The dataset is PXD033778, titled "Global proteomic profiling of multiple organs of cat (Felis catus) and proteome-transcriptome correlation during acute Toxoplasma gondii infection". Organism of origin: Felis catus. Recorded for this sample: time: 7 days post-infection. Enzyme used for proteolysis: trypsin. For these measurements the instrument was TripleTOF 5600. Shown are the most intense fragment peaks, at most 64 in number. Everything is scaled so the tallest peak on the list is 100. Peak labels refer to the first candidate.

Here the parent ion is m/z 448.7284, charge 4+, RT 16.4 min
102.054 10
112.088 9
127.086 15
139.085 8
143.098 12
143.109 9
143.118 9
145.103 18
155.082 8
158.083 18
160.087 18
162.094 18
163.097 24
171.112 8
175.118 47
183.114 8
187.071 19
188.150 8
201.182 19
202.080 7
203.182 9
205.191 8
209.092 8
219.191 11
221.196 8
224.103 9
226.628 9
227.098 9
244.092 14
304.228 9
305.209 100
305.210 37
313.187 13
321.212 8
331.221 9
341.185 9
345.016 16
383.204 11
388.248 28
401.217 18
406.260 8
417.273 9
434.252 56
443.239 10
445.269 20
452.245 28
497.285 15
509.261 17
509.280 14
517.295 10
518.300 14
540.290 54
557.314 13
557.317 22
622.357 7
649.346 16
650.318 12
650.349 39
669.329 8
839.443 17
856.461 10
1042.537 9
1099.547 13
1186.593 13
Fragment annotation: imm. E 102.054 | imm. R-NH3 112.088 | y_1 175.118 | internal SGG 202.080 | internal GGE 244.092 | tag ion 305.210 | y_2 331.221 | internal PER 383.204 | y_3-NH3 443.239 | b_2-CH4SO 445.269 | b_1 452.245 | b_2 509.261 | y_4-NH3 540.290 | y_4 557.314 | y_5-NH3 669.329 | y_7-NH3 839.443 | y_7 856.461 | y_9 1042.537 | y_10 1099.547 | y_11 1186.593
Suggested sequence: [iTRAQ8plex]-M[Oxidation]GPSGGEGLEPERR
Conf.: near certain
Competing matches: nothing close
PTMs: an iTRAQ 8-plex tag on the N-terminus and oxidation on M1
Chemical formula: C66[13C]7H122N23[15N]O26S
Matched intensity: 33%
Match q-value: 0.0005
Source protein: LIM and SH3 domain protein 1 (LASP1, A0ABI8AEU2)
Position in protein: 131-144
Neutral mass: 1790.884 Da
Order not shown by the fragments: G6-E7, G8-E10, P11-E12